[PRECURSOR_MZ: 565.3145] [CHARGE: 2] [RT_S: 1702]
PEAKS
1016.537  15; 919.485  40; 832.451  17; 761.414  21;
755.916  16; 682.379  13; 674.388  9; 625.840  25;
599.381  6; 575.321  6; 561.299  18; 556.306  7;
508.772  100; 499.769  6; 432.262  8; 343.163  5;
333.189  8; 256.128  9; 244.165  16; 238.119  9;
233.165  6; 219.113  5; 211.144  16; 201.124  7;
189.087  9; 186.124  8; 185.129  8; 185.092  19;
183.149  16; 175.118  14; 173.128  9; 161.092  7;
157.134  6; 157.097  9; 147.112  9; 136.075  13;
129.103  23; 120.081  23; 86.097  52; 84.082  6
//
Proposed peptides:
- IPSASIEVTGR - 0.99
PTMs: none
Molecular formula: C48H84N14O17
Monoisotopic mass: 1128.6139 Da
Mass error: +0.5 ppm
Bonds covered: 9 of 10
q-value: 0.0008
Precursor neutral mass: 1128.614 Da
Cleavage: one end was not made by the enzyme
Interpreted peaks: [(86.097, "imm. L/I"), (157.097, "internal-PS-CO"), (173.128, "internal-SI-CO"), (175.118, "y1+"), (183.149, "a2+"), (185.092, "internal-PS"), (201.124, "internal-SI"), (211.144, "b2+"), (238.119, "internal-PSA-H2O"), (256.128, "internal-PSA"), (333.189, "y3+"), (343.163, "internal-PSAS"), (432.262, "y4+"), (499.769, "y10-H2O++"), (508.772, "y10++"), (556.306, "prec-H2O++"), (561.299, "y5+"), (674.388, "y6+"), (761.414, "y7+"), (832.451, "y8+"), (919.485, "y9+"), (1016.537, "y10+")]

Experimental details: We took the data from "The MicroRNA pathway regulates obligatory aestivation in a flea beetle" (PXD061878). organism=Psylliodes chrysocephalus. The sample: material: whole body, adult females (pool of 4). Digested with trypsin. Instrument = Q Exactive; fragmentation = HCD.